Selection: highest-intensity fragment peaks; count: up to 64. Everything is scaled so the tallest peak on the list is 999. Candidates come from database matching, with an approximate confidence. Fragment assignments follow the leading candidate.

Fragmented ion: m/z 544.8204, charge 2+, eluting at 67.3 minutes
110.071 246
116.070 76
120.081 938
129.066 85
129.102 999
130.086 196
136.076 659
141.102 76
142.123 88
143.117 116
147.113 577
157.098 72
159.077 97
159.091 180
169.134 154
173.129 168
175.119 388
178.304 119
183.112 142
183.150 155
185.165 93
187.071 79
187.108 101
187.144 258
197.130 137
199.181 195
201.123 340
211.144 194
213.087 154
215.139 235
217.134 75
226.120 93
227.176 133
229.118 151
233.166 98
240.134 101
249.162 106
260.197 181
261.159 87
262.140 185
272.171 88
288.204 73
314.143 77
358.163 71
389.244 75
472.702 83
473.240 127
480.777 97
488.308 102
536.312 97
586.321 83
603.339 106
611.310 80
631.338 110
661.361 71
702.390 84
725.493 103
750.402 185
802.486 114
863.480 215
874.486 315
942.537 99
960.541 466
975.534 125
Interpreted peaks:
147.113  y1 +K
262.140  y2 +D
488.308  y4 +LL
603.339  y5 +D
750.402  y6 +F
863.480  y7 +L
960.541  y8 +P
480.777  y8++
942.537  b8
129.102  y1-H2O
130.086  y1-NH3
536.312  precursor-NH3++
473.240  internal PLFD
586.321  internal PLFDL
120.081  F immonium
Ranking:
1. KPLFDLLDK | high
Elemental formula: C52H85N11O14 | Calculated monoisotopic mass: 1087.6277 Da | Share of listed intensity explained: 39% | Bond coverage: 7 of 8 | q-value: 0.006 | Observed mass: 1087.626 Da | Order not fixed by the main ion series: none

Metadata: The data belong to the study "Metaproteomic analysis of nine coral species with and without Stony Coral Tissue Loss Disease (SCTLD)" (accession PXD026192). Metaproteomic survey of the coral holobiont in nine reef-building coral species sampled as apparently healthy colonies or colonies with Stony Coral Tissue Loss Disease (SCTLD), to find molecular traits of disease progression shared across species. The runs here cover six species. Experimental condition: organism: Pseudodiploria clivosa; material: coral nubbin (tissue with skeleton). The proteins underwent trypsin digestion. Note that the instrument was Orbitrap Fusion Lumos.